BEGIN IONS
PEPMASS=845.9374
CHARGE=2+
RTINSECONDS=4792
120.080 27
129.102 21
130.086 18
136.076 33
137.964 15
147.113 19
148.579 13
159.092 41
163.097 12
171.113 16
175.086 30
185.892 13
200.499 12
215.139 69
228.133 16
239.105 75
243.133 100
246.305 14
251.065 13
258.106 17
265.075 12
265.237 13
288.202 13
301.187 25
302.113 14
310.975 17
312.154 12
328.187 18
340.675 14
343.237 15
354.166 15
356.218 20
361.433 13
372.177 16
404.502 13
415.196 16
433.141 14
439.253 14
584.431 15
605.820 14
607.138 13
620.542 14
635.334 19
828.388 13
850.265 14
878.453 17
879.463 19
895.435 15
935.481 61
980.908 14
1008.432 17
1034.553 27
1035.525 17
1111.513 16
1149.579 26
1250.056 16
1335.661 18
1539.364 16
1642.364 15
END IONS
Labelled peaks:
y1	147.11
y7	635.33
y10	878.45
y11	935.48
y12	1034.55
y13	1149.58
y14	1335.66
b2	243.13
b3	356.22
y1-H2O	129.10
y1-NH3	130.09
a2	215.14
internal-LWD	415.20
imm(W)	159.09
y10 13C	879.46
Top candidate: IELWDVGGSVGSASSVK
How sure: 0.99
Also possible: none close
Formula: C74H119N19O26 | Theoretical neutral mass: 1689.8574 Da | Backbone bonds with an ion: 8 of 16 | Protein: Rab-like protein 3 (RABL3, Q5HYI8) | Residues: 62-78 | Taxon: Homo sapiens | Termini: one end was not made by the enzyme

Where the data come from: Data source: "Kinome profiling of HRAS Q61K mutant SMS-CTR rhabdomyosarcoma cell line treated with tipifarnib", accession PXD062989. Sampled organism(s): Homo sapiens. Recorded for this sample: strain: SMS-CTR; material: rhabdomyosarcoma cell line; genotype: HRAS Q61K mutant; extract: multiplexed kinase inhibitor bead enrichment. The digest was prepared with trypsin. Run on Q Exactive HF, fragmented with HCD.